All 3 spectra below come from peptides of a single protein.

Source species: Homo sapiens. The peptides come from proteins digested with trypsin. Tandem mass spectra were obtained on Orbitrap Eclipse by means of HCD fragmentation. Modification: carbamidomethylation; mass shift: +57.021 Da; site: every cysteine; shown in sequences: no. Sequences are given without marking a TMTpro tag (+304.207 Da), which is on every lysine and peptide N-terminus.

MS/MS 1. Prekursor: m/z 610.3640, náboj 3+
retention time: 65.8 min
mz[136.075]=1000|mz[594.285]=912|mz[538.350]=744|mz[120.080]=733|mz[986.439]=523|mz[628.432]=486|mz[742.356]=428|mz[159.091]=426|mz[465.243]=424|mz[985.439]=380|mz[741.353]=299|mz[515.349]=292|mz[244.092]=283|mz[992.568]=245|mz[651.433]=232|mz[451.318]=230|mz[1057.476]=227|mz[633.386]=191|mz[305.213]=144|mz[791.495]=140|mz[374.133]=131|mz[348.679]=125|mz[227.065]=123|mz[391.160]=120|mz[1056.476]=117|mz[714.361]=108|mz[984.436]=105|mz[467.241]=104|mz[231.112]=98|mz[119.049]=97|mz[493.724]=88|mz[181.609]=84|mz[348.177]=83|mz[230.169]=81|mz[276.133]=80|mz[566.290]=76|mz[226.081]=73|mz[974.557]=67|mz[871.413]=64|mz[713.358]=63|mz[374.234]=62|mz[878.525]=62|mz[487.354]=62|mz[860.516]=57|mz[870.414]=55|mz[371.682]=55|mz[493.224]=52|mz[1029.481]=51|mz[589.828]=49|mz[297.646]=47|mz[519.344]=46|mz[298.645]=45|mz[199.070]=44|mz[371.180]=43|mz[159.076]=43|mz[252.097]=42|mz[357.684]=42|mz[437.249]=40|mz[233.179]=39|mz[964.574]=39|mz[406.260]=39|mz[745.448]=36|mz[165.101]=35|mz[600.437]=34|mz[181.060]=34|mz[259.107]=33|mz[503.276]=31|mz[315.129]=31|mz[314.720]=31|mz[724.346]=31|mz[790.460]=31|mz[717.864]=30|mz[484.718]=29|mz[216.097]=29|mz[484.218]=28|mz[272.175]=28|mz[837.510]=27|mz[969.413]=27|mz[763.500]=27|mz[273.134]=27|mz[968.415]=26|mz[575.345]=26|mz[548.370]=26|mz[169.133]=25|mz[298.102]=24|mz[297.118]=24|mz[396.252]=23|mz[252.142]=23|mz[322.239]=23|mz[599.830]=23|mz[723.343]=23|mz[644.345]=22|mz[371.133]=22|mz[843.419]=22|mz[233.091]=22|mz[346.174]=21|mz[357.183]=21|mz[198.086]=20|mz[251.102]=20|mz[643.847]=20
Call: PILYSNWLSK
Confidence in the match: 0.99
Annotated peaks: 136.075 immonium Y, 159.091 immonium W, 305.213 cleaved tag, 451.318 y1, 487.354 a2, 515.349 b2, 538.350 y2, 600.437 a3, 628.432 b3, 651.433 y3, 763.500 a4, 791.495 b4, 837.510 y4, 860.516 b5-H2O, 878.525 b5, 964.574 a6, 974.557 b6-H2O, 992.568 b6

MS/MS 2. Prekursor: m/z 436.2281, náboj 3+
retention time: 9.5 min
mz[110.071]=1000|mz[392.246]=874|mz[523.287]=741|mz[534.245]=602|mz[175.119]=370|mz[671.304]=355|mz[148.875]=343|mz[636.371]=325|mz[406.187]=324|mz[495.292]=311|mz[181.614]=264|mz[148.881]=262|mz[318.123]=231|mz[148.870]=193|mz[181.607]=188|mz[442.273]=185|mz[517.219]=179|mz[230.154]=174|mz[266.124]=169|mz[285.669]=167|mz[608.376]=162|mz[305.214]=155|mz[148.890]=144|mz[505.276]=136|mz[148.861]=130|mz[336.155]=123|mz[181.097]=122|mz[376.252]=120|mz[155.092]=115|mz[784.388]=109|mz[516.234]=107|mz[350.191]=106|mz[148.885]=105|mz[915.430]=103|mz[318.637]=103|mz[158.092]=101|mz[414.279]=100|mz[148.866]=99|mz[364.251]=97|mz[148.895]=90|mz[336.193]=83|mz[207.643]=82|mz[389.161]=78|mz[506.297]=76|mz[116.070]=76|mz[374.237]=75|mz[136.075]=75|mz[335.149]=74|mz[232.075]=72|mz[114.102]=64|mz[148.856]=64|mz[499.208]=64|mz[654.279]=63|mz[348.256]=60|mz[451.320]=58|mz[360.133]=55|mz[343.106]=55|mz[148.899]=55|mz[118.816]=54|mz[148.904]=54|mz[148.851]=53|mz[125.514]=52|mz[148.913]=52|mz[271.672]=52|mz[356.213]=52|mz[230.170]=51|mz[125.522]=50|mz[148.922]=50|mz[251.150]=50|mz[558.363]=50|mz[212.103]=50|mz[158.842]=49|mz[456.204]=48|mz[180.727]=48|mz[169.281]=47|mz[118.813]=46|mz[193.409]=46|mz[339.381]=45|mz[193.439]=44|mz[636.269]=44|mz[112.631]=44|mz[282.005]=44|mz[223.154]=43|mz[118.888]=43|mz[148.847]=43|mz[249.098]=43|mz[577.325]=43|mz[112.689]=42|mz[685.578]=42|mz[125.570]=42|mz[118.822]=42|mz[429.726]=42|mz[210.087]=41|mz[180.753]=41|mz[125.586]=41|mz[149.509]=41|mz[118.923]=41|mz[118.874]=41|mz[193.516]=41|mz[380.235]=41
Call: SMLHQACR
Confidence in the match: 0.99
Annotated peaks: 110.071 immonium H, 158.092 y1-NH3, 175.119 y1, 223.154 internal LH-CO, 232.075 internal AC, 251.150 internal LH, 266.124 internal HQ, 305.214 cleaved tag, 318.123 y2-NH3, 335.149 y2, 336.155 y5++, 360.133 internal QAC, 364.251 a1, 389.161 y3-NH3, 392.246 b1, 406.187 y3, 495.292 a2, 505.276 b2-H2O, 516.234 y4-H2O, 517.219 y4-NH3, 523.287 b2, 534.245 y4, 608.376 a3, 636.371 b3, 654.279 y5-NH3, 671.304 y5, 784.388 y6, 915.430 y7

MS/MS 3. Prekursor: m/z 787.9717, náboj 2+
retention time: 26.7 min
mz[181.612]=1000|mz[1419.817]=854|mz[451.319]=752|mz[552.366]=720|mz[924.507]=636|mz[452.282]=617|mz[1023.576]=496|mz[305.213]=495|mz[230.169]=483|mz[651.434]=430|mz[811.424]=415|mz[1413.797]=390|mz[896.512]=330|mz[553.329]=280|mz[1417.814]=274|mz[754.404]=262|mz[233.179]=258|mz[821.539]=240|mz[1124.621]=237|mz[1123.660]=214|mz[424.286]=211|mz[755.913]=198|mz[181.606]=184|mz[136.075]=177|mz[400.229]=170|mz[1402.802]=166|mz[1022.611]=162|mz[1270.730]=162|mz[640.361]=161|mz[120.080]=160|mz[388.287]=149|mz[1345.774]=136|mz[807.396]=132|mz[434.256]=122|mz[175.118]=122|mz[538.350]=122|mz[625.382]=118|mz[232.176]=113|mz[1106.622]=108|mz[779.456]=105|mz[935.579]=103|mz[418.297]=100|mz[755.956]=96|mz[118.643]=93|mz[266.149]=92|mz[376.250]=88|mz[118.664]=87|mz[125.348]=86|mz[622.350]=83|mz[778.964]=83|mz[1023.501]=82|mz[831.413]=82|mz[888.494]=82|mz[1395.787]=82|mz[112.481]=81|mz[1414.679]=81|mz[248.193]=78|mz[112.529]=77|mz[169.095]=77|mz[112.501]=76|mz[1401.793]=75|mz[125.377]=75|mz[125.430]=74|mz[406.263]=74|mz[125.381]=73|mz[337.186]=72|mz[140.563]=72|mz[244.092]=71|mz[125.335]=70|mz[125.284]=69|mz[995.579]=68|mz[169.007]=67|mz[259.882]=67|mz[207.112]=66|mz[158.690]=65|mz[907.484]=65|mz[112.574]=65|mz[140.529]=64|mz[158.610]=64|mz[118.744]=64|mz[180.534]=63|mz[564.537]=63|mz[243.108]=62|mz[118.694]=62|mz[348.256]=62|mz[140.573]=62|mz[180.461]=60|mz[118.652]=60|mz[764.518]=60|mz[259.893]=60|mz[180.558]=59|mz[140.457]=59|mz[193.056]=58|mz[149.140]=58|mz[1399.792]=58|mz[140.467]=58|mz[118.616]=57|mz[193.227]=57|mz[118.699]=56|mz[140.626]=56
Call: FTSNGLVTK
Confidence in the match: 0.99
Annotated peaks: 120.080 immonium F, 305.213 cleaved tag, 424.286 a1, 451.319 y1, 452.282 b1, 552.366 y2, 553.329 b2, 622.350 b3-H2O, 640.361 b3, 651.434 y3, 754.404 b4, 764.518 y4, 778.964 parent-H2O++, 779.456 parent-NH3++, 811.424 b5, 821.539 y5, 896.512 a6, 907.484 b6-NH3, 924.507 b6, 935.579 y6, 995.579 a7, 1022.611 y7, 1023.576 b7, 1106.622 b8-H2O, 1123.660 y8, 1124.621 b8

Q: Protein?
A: Cytoplasmic dynein 1 heavy chain 1 (DYNC1H1, Q14204).